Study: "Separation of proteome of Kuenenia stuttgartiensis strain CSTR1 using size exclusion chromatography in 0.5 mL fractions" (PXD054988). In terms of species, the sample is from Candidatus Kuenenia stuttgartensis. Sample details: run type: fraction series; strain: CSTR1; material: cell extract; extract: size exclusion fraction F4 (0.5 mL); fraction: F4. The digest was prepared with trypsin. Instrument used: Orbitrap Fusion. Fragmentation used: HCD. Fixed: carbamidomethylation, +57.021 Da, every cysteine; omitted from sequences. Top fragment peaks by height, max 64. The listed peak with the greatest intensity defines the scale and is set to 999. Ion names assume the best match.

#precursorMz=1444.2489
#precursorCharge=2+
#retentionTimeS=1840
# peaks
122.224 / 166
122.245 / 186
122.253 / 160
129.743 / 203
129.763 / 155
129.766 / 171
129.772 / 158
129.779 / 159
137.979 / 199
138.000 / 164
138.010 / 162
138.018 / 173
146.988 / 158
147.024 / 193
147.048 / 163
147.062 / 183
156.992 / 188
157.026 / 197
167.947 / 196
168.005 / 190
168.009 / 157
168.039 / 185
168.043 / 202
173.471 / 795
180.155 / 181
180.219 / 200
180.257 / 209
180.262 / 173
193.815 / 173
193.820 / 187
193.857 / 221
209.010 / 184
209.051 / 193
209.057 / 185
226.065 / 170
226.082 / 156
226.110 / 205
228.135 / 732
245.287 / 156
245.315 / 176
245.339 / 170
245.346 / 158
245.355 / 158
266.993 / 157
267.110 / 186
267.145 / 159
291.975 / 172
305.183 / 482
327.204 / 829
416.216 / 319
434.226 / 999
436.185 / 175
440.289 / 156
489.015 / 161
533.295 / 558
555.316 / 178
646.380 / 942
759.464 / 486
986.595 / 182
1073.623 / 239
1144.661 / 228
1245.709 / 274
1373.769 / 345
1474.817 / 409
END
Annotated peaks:
y3: 305.18
y4: 434.23
y5: 533.30
y6: 646.38
y7: 759.46
y9: 986.60
y10: 1073.62
y11: 1144.66
y12: 1245.71
y14: 1373.77
y15: 1474.82
b2: 228.14
b3: 327.20
b4: 440.29
b5: 555.32
y4-H2O: 416.22
Top candidate: VQVIDQDSATGDALTGATASNIILVETGK - 99%
Calculated monoisotopic mass: 2886.4822 Da
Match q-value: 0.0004
Protein match: S-layer protein (KsCSTR_09970, A0A6G7GLF5)
Location: 256-284
Taxon: Kuenenia stuttgartiensis